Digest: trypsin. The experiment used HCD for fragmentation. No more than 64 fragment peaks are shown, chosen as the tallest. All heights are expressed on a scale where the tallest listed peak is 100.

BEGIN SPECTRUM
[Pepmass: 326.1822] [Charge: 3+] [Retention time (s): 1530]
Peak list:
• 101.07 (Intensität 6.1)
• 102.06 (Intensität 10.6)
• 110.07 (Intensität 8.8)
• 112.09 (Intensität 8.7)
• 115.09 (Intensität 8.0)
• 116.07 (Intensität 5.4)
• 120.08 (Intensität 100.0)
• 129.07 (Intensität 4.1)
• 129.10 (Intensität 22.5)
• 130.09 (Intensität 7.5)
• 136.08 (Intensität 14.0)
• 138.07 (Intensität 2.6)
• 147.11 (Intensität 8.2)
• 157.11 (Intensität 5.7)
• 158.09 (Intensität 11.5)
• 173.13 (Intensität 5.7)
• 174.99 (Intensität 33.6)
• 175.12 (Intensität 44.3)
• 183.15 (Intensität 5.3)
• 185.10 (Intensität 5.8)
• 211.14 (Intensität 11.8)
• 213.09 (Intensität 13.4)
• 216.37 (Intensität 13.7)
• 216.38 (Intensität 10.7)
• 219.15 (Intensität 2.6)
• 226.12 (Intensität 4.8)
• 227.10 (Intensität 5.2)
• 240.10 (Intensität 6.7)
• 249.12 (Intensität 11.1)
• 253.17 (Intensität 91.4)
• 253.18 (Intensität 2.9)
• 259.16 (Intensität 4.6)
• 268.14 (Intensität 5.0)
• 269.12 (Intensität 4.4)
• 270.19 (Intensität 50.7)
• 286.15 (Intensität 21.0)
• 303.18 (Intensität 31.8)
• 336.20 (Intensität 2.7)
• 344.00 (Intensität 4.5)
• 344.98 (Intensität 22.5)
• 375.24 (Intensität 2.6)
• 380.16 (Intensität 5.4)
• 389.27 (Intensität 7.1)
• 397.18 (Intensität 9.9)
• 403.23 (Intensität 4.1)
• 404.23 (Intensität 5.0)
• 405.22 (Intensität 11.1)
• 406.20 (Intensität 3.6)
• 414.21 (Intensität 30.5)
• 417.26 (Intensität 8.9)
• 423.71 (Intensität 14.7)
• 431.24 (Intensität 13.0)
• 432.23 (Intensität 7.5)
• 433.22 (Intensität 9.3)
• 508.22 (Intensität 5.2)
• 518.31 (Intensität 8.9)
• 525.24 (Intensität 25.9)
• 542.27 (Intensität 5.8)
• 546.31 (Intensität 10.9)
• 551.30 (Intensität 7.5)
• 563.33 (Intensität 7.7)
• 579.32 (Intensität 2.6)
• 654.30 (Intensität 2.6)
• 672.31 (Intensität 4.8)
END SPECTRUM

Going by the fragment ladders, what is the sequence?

Precursor m/z = 326.1822, charge = 3+, neutral mass = 975.525 Da.

y series from the C-terminal end, starting value H2O + H+ (19.018):
y1 175.12: +156.10 = R
y2 303.18: +128.06 = Q
y3 431.24: +128.06 = Q
Remaining mass between the last y ion and MH+: 545.29 = an open gap

b series, N-terminal end first, starting from the mass of a proton (1.007):
b2 270.19: +269.18 = possibly L/I + R (order not shown)
b3 417.26: +147.07 = F
b4 546.31: +129.05 = E
Spacing between the final b ion and MH+ minus water: 412.21 = an open gap

These steps get as far as <269.18>FEQQR, leaving the gaps open.

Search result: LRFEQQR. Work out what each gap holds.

Gap 269.18 -> LR (269.185)
Peptide mass: 975.525 Da (calculated).

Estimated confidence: 0.99
Peak identities:
101.07 imm Q
102.06 imm E
112.09 imm R-NH3
120.08 imm F
157.11 y1-H2O
158.09 y1-NH3
175.12 y1
253.17 b2-NH3
270.19 b2
286.15 y2-NH3
303.18 y2
389.27 a3
414.21 y3-NH3
417.26 b3
423.71 y6-NH3^2
431.24 y3
432.23 y6^2
433.22 internal RFE
518.31 a4
542.27 y4-H2O
546.31 b4